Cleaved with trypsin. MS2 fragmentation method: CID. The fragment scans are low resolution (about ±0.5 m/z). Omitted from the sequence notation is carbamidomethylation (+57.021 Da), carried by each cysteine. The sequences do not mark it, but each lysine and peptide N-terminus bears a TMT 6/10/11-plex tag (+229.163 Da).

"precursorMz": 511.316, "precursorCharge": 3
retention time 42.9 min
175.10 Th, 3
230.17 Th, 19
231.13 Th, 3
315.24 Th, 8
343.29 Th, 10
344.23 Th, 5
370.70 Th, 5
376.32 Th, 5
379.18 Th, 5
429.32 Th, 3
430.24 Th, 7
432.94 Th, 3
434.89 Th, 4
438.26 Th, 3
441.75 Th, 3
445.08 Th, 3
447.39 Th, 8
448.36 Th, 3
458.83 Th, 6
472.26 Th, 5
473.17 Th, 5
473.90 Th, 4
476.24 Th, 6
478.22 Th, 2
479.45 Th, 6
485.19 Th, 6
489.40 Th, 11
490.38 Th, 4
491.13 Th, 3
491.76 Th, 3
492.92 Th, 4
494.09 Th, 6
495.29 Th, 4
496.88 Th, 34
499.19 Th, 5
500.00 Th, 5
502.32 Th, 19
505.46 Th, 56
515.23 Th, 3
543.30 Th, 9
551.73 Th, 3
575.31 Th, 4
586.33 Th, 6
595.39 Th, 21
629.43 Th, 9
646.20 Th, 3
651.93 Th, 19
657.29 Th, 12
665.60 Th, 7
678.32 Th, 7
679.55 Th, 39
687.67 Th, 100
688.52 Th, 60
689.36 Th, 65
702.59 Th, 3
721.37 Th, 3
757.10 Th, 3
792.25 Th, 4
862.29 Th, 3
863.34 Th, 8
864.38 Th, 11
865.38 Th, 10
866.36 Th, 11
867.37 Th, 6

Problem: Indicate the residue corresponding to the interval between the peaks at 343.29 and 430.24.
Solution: Between the peaks lies a gap of 86.95, matching serine (S), for which the residue mass is 87.03.

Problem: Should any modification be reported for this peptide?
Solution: None.

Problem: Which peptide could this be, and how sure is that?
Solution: LSINTQNKR (prob. 0.99)

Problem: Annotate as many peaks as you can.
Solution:
ion	m/z
parent-H2O(3+)	505.46
b8(2+)	679.55
y8(2+)	595.39
b4	657.29
b1	343.29
b3	543.30
a1	315.24
b2	430.24
y1	175.10
y5(2+)	438.26

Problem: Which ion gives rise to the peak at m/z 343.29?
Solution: m/z 343.29 corresponds to b1, i.e. the first residue (L), charge 1+.

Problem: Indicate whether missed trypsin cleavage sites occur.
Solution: Total missed: 1 (after K8).

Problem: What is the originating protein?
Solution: Complement C3 (C3, Q2UVX4, Bos taurus), residues 407 to 415.

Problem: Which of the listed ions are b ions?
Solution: b1, b2, b3, b4 and b8.